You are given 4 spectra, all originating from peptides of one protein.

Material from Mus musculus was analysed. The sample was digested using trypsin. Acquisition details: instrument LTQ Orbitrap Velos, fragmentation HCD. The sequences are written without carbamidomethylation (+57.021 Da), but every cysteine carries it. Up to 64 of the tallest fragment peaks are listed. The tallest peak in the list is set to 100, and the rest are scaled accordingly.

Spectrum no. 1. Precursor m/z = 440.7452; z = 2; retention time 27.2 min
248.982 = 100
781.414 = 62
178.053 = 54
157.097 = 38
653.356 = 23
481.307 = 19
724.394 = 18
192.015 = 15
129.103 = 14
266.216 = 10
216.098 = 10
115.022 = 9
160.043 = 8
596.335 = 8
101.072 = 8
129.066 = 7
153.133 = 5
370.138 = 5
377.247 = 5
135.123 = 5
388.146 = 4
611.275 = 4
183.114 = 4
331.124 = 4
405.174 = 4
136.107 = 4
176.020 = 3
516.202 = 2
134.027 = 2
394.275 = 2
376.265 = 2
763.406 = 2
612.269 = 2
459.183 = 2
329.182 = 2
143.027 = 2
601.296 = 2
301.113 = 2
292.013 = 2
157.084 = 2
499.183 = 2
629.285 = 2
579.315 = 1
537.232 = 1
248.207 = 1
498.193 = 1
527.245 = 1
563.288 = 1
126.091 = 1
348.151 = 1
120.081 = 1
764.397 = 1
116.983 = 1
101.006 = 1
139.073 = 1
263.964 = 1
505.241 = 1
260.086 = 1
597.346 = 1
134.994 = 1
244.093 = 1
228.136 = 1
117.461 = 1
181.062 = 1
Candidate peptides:
#1 VGAGDSQLK[+6.0201]	near certain, 99%
Identified fragments:
101.07 immonium Q
129.07 internal GA
129.10 a2
135.12 y1-H2O
136.11 y1-NH3
153.13 y1
157.10 b2
216.10 internal SQ
228.14 b3
244.09 internal AGD
248.21 y2-H2O
260.09 internal GDS
266.22 y2
301.11 internal GAGD
329.18 internal SQL
331.12 internal DSQ
376.27 y3-H2O
377.25 y3-NH3
388.15 internal GDSQ
394.28 y3
481.31 y4
596.34 y5
653.36 y6
724.39 y7
763.41 y8-H2O
781.41 y8

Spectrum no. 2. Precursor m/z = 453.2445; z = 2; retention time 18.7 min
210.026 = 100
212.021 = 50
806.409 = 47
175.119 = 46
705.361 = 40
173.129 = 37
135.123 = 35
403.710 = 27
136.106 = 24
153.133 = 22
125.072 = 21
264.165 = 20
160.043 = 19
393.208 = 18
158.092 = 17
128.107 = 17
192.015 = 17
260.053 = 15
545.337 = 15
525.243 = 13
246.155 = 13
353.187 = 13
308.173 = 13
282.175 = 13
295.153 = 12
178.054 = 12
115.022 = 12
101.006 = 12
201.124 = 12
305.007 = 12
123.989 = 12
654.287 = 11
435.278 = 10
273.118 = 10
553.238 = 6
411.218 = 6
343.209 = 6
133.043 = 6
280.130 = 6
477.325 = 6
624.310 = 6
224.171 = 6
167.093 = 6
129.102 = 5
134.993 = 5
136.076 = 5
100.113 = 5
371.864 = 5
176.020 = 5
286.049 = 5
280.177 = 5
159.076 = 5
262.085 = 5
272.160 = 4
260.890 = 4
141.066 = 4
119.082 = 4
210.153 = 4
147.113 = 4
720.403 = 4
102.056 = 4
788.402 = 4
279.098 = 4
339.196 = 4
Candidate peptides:
#1 VTCK[+6.0201]EEK[+6.0201]	near certain, 99%
Identified fragments:
102.06 immonium E
133.04 immonium C(cam)
135.12 y1-H2O
136.11 y1-NH3
153.13 y1
173.13 a2
201.12 b2
264.17 y2-H2O
282.18 y2
353.19 y5++
393.21 y3-H2O
403.71 y6++
411.22 y3
525.24 internal TCK[+6.0201]E
545.34 y4
553.24 internal CK[+6.0201]EE
624.31 b5
705.36 y5
788.40 y6-H2O
806.41 y6

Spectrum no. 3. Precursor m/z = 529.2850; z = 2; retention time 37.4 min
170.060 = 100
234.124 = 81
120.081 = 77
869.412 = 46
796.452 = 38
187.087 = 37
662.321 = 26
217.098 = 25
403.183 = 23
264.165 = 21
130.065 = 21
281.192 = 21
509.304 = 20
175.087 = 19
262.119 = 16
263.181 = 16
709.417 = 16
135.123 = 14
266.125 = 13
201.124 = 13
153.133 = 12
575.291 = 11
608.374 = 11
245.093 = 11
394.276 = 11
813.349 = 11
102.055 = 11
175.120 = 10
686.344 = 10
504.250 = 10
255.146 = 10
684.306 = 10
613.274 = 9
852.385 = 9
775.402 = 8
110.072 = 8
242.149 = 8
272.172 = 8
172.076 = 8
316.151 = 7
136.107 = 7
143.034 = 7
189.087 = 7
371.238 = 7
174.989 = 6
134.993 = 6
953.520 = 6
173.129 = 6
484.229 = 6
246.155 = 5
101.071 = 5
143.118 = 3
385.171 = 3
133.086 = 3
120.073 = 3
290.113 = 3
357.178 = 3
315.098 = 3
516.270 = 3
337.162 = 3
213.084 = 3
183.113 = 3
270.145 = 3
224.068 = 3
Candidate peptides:
#1 NFSTVDIQK[+6.0201]	near certain, 99%
Identified fragments:
101.07 immonium Q
120.08 immonium F
135.12 y1-H2O
136.11 y1-NH3
153.13 y1
234.12 a2
245.09 b2-NH3
262.12 b2
263.18 y2-H2O
264.17 y2-NH3
281.19 y2
316.15 internal TVD
357.18 internal DIQ
394.28 y3
403.18 internal STVD
509.30 y4
608.37 y5
709.42 y6
796.45 y7

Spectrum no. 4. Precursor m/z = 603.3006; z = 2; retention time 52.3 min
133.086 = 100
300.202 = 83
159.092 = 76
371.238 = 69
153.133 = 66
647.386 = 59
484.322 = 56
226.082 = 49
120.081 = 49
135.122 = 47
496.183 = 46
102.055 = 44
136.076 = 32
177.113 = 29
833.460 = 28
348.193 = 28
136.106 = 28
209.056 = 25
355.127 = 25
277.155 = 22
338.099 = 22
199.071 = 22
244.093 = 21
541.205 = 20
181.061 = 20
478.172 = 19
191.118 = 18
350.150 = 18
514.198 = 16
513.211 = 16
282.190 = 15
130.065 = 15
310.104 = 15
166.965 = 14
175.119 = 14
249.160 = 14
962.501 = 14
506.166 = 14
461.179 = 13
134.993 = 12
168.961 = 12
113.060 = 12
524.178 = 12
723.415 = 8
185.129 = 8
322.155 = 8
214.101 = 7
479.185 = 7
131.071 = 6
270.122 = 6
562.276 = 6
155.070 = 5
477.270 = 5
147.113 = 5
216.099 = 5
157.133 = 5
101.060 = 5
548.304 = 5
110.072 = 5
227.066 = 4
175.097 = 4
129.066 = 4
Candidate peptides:
#1 ENEWYLAFK[+6.0201]	near certain, 99%
Identified fragments:
102.06 a1
120.08 immonium F
135.12 y1-H2O
136.08 immonium Y
136.11 y1-NH3
153.13 y1
157.13 internal LA-CO
159.09 immonium W
185.13 internal LA
216.10 a2
226.08 b2-H2O
227.07 b2-NH3
244.09 b2
249.16 internal YL-CO
277.16 internal YL
282.19 y2-H2O
300.20 y2
322.16 internal WY-CO
348.19 internal YLA
350.15 internal WY
355.13 b3-H2O
371.24 y3
484.32 y4
541.21 b4-H2O
647.39 y5
833.46 y6
962.50 y7

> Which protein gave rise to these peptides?
DNA mismatch repair protein Msh2 (Msh2, P43247).

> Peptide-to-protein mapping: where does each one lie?
ENEWYLAFK (114-122), VTCKEEK (525-531), NFSTVDIQK (538-546), VGAGDSQLK (712-720).

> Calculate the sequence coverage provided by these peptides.
4% of the protein: 34 of 935 residues.